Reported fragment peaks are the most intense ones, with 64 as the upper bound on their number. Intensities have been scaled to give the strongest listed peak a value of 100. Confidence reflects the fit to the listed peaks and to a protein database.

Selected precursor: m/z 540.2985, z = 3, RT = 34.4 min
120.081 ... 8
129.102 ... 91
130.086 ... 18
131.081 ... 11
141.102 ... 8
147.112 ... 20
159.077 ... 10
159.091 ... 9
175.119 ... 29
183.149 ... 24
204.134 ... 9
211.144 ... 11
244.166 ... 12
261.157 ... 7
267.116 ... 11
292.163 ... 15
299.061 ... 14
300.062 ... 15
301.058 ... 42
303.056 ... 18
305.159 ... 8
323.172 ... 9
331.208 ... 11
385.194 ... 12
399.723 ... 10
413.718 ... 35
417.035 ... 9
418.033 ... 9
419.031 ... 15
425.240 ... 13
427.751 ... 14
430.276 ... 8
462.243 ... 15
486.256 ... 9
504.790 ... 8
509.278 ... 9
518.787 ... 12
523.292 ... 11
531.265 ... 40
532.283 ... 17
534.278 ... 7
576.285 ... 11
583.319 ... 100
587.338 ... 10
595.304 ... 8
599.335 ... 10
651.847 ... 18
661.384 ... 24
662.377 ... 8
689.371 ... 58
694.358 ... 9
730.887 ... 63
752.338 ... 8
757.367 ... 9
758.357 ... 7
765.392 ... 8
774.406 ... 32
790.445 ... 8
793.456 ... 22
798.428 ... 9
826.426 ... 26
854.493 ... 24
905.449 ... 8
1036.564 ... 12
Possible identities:
- SRGFAGLHPIPPQGGK - 99%
Modifications: none
Theoretical neutral mass: 1617.8740 Da
Matched intensity: 42%
Bonds covered: 8 of 15
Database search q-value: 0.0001
Species: Mus musculus
Precursor neutral mass: 1617.874 Da
Order taken from the database: S1-G6, P11-Q13
Peak annotations: 583.319 [y6], 129.102 [y1-H2O], 689.371 [b7], 413.718 [b8++], 826.426 [b8], 793.456 [y8], 147.112 [y1], 130.086 [y1-NH3], 462.243 [b9++], 292.163 [y6++], 1036.564 [b10], 518.787 [b10++], 576.285 [b6], 131.081 [y3++], 204.134 [y2], 323.172 [internal-PPQ], 798.428 [a8], 120.081 [immonium F], 261.157 [y3]

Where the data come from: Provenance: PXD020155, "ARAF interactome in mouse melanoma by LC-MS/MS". Organism: Mus musculus. Recorded for this sample: strain: NRAS-mutated mouse melanoma cells; material: cultured melanoma cells; medium: HAM F-12 with 10% fetal bovine serum; extract: anti-ARAF immunoprecipitation, on-bead tryptic digest. Proteolysis: trypsin. Mass spectrometer Q Exactive HF-X, fragmentation HCD.